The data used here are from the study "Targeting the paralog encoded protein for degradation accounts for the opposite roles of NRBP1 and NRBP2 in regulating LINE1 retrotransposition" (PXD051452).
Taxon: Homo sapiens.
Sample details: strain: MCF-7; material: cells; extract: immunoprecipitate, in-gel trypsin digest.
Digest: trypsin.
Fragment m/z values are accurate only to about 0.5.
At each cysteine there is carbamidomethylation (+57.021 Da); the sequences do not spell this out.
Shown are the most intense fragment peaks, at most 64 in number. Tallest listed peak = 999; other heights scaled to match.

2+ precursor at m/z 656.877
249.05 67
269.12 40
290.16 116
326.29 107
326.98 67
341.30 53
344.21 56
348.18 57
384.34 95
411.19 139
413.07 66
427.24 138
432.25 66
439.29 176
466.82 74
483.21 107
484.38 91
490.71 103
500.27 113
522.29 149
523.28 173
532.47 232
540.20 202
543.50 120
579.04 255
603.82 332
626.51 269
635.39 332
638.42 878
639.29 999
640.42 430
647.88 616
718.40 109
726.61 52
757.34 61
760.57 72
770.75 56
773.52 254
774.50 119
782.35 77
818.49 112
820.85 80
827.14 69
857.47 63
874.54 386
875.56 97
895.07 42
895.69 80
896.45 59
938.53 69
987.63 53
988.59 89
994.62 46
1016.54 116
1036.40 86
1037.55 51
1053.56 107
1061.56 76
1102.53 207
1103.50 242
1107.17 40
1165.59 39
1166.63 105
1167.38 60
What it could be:
* (+26.02)-IADLTLQNSAIK | fair, 80%
Neutral mass: 1311.739 Da
Annotated peaks:
326.29	b3
411.19	a4
439.29	b4
522.29	b5-H2O
532.47	y5
540.20	b5
635.39	b6-H2O
647.88	precursor-H2O++
773.52	y7
774.50	y7 isotope
857.47	y8-NH3
874.54	y8
875.56	y8 isotope
895.69	b8
987.63	y9
1053.56	b10
1102.53	y10
1166.63	b11